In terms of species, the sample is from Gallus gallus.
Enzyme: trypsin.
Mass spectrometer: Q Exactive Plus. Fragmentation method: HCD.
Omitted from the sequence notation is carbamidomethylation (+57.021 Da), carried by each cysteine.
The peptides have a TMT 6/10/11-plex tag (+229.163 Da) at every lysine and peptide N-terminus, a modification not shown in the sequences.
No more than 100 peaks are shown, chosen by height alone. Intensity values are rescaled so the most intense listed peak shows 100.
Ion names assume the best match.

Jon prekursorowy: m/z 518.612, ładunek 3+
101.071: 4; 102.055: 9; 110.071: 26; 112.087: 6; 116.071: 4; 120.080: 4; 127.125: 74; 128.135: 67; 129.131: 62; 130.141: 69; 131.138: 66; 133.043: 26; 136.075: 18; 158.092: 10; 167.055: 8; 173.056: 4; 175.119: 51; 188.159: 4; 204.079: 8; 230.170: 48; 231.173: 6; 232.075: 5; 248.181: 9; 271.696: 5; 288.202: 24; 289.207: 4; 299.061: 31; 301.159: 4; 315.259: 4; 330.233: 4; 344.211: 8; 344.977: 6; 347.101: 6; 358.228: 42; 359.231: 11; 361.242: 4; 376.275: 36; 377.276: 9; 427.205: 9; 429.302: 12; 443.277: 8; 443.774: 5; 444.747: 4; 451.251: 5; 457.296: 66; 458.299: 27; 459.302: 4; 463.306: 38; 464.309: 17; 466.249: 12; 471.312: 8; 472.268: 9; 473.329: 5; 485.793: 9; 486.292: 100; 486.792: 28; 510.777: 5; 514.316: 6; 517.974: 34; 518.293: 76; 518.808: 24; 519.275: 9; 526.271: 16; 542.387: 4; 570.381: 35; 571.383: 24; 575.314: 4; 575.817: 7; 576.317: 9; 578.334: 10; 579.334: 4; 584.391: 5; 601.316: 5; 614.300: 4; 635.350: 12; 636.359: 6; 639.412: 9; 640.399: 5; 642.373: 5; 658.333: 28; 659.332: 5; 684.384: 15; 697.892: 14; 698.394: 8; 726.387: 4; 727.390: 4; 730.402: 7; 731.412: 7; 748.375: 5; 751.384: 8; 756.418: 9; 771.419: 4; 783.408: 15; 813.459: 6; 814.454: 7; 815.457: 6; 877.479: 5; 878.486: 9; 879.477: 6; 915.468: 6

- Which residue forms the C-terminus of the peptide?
  Arginine, i.e. R.

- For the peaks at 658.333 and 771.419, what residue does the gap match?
  The two peaks differ by 113.086; this matches leucine or isoleucine (L/I), residue mass 113.084.

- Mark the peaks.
  175.119	y1
427.205	y3
526.271	y4
726.387	y6
783.408	y7
344.211	b1
472.268	b2
601.316	b3
658.333	b4
771.419	b5
915.468	b7
158.092	y1-17
878.486	y8-18
101.071	imm Q
102.055	imm E
110.071	imm H
112.087	imm R-17
230.170	tag ion
127.125	reporter
128.135	reporter
129.131	reporter
130.141	reporter
131.138	reporter
231.173	tag ion 13C
659.332	b4 13C

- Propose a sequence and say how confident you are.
  NQEGLGSIVHDR (high)

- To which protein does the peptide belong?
  Dedicator of cytokinesis 9 (DOCK9, A0A8V0XJ63), residues 1368 to 1379.

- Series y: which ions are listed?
  y1, y3, y4, y6 and y7.